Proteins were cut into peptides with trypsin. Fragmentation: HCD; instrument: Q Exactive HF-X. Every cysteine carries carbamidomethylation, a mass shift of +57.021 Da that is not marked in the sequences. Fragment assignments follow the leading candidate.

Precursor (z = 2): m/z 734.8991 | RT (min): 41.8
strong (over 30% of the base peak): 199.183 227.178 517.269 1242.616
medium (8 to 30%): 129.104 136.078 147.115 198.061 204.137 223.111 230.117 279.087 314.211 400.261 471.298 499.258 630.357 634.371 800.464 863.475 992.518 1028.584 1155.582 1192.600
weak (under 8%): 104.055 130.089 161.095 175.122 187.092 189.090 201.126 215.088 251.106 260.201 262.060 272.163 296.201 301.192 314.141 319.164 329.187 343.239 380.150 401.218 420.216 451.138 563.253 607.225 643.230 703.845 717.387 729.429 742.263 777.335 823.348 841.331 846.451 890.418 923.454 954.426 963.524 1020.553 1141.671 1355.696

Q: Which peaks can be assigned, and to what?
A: 147.115 [y1], 343.239 [y3], 400.261 [y4], 471.298 [y5], 634.371 [y6], 863.475 [y8], 992.518 [y9], 1155.582 [y10], 1242.616 [y11], 1355.696 [y12], 227.178 [b2], 314.211 [b3], 129.104 [y1-H2O], 130.089 [y1-NH3], 846.451 [y8-NH3], 296.201 [b3-H2O], 199.183 [a2], 201.126 [internal-IS], 223.111 [internal-SY-CO], 230.117 [internal-QT], 251.106 [internal-SY], 380.150 [internal-SYE], 136.078 [immonium Y]

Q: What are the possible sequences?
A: IISYEQTYAGPVK
Match probability: 0.99
Probable second peptide in the scan: MM[+15.9949]GDGYAVIPTDGK, charge 2, m/z 735.85; its peaks: 204.137 [y2], 279.087 [b2], 319.164 [y3], 420.216 [y4], 451.138 [b4], 517.269 [y5], 630.357 [y6], 742.263 [b7], 800.464 [y8], 841.331 [b8], 963.524 [y9], 1020.553 [y10], 1192.600 [y12]